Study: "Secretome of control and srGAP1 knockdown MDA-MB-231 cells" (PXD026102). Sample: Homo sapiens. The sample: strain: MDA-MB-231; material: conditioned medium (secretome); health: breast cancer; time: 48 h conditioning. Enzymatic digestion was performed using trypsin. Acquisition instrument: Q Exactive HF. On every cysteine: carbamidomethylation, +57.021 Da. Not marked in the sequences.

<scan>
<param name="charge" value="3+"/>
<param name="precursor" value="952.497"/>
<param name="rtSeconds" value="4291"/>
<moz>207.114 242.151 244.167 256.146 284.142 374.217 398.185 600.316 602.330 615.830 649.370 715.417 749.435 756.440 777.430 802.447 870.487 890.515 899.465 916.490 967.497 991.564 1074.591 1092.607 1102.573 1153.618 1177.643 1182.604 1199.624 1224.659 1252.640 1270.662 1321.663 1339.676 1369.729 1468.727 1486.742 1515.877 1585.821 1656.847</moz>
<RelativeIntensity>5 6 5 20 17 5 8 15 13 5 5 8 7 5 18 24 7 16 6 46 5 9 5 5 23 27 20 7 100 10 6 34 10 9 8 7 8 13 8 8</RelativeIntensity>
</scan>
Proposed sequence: LQDGLLHITTCSFVAPWNSLS[+27.9949]LAQR [85%]
Elemental formula: C127H199N35O38S
Matched intensity: 81%
Backbone bonds with an ion: 16 of 24
Protein match: Metalloproteinase inhibitor 1 (TIMP1, P01033)
Protein positions: 112-136
Order not shown by the fragments: L1-Q2, D3-H7, S21-L22, A23-R25
Explained peaks: b2 = 242.151, int. PW-CO = 256.146, int. PW = 284.142, y3 = 374.217, int. PWN = 398.185, y10^2 = 600.316, y5 = 602.330, y6 = 715.417, a7 = 749.435, b7 = 777.430, y7 = 802.447, b8 = 890.515, y8-NH3 = 899.465, y8 = 916.490, b9 = 991.564, b10-H2O = 1074.591, b10 = 1092.607, y9 = 1102.573, y10-NH3 = 1182.604, y10 = 1199.624, b11 = 1252.640, y11 = 1270.662, b12-H2O = 1321.663, b12 = 1339.676, y12 = 1369.729, b13-H2O = 1468.727, b13 = 1486.742, b14 = 1585.821, b15 = 1656.847